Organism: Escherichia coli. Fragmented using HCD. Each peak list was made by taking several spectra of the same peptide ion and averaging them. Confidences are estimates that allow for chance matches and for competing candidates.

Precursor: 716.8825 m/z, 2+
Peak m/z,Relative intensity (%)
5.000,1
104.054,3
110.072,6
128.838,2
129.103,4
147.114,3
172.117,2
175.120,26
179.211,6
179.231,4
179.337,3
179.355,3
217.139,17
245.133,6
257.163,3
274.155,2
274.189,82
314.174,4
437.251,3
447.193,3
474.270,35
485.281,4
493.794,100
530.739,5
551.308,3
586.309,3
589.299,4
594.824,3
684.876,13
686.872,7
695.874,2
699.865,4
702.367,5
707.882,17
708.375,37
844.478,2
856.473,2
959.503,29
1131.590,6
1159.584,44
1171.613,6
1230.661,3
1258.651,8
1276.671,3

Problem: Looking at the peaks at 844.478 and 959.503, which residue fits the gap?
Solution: The interval measures 115.025 and matches aspartate (D), residue mass 115.027.

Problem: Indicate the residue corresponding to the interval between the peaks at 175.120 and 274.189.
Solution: Observed 99.069, residue mass 99.068, matched to valine (V).

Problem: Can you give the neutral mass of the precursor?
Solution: Mass (neutral) 1431.750 Da, computed as (m/z − 1.00728) × 2.

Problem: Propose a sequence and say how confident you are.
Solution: MISDIRKDAEVR [firm, 99%]

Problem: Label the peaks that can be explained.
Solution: 493.79 (y8^2+) | 274.19 (y2) | 1159.58 (b10) | 708.38 (prec-17^2+) | 474.27 (y4) | 959.50 (b8) | 175.12 (y1) | 707.88 (prec-18^2+) | 217.14 (a2) | 1258.65 (b11) | 1171.61 (y10-17) | 245.13 (b2) | 1131.59 (a10) | 589.30 (y5) | 485.28 (y8-17^2+) | 594.82 (y10^2+) | 1230.66 (a11) | 586.31 (y10-17^2+) | 447.19 (b4) | 437.25 (y7^2+) | 257.16 (y2-17) | 551.31 (y9^2+) | 104.05 (imm M) | 844.48 (b7) | 856.47 (y7-17)

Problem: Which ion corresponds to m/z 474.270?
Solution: The annotation at m/z 474.270 is y4, which stands for the last 4 residues (AEVR), charge 1+.

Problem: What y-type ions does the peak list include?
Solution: y1, y2, y4, y5, y7, y8, y9 and y10.

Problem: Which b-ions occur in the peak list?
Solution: b2, b4, b7, b8, b10 and b11.